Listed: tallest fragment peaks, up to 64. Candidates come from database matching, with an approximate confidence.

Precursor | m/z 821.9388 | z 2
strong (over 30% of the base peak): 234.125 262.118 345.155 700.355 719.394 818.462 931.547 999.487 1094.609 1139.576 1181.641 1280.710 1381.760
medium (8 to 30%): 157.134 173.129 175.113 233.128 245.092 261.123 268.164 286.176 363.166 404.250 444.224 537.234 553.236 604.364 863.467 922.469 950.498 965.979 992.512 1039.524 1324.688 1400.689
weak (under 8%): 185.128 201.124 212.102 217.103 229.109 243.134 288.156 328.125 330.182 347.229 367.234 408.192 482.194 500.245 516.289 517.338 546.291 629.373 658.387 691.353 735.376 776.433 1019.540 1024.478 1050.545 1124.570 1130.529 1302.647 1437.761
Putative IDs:
* NFTVSYLVDSLGLSK: 99%
Modified residues: none | Formula: C75H119N17O24 | Cleavages seen: 11 of 14 | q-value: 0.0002 | Residues the ladder does not order: N1-F2, L13-K15
Identified fragments:
173.129 internal TV-CO
201.124 internal TV
234.125 a2
245.092 b2-NH3
262.118 b2
288.156 internal TVS
345.155 b3-H2O
347.229 y3
363.166 b3
404.250 y4
444.224 b4-H2O
517.338 y5
604.364 y6
719.394 y7
818.462 y8
931.547 y9
1094.609 y10
1181.641 y11
1280.710 y12
1381.760 y13

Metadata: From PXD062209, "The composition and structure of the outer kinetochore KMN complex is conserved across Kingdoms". The sample derives from Arabidopsis thaliana. Arabidopsis cell cultures expressing GSrhino-tagged baits; GSrhino affinity pull-down, on-bead tryptic digestion; LC-MS/MS on Q Exactive; NSAF-based filtering against a control AP-MS dataset. The sample: material: cell suspension culture; extract: GSrhino affinity purification, on-bead digest. The peptides result from digestion with trypsin. Data acquired on Q Exactive.